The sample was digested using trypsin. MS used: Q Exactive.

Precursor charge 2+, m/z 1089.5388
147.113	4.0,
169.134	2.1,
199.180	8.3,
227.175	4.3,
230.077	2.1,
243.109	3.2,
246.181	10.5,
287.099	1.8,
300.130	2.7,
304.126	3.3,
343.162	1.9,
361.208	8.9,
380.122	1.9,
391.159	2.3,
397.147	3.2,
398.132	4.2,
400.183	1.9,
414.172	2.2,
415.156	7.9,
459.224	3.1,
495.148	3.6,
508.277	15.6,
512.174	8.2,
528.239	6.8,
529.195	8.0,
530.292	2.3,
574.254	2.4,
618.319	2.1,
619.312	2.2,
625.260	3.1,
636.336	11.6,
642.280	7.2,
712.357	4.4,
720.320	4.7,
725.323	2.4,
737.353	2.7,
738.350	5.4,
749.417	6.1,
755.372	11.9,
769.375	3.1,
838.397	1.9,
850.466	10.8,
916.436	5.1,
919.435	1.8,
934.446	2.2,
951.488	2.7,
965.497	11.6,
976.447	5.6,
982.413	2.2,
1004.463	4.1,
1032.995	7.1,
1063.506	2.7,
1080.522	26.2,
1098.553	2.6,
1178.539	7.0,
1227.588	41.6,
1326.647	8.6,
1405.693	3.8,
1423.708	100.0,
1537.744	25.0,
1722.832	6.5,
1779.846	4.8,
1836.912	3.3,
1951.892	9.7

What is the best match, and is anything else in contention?
IIN[Deamidated]GGGQNPVFDDTLQFDVK (90%)

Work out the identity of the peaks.
* 147.11 = y1
* 199.18 = a2
* 227.18 = b2
* 230.08 = internal N[Deamidated]GG
* 243.11 = internal QN
* 246.18 = y2
* 287.10 = internal N[Deamidated]GGG
* 300.13 = internal GQN
* 343.16 = internal IN[Deamidated]GG
* 361.21 = y3
* 391.16 = internal QFD
* 459.22 = internal PVFD
* 508.28 = y4
* 574.25 = internal PVFDD
* 618.32 = y5-18
* 619.31 = y5-17
* 636.34 = y5
* 712.36 = y12^2
* 737.35 = b8-18
* 738.35 = b8-17
* 749.42 = y6
* 755.37 = b8
* 769.38 = y13^2
* 850.47 = y7
* 951.49 = b10
* 965.50 = y8
* 976.45 = y18^2
* 1033.00 = y19^2
* 1063.51 = y9-17
* 1080.52 = y9
* 1098.55 = b11
* 1227.59 = y10
* 1326.65 = y11
* 1405.69 = y12-18
* 1423.71 = y12
* 1537.74 = y13
* 1722.83 = y15
* 1779.85 = y16
* 1951.89 = y18

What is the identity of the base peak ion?
The ion observed at m/z 1423.708 is y12. It represents the last 12 residues (PVFDDTLQFDVK), charge 1+.

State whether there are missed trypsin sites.
Zero missed sites.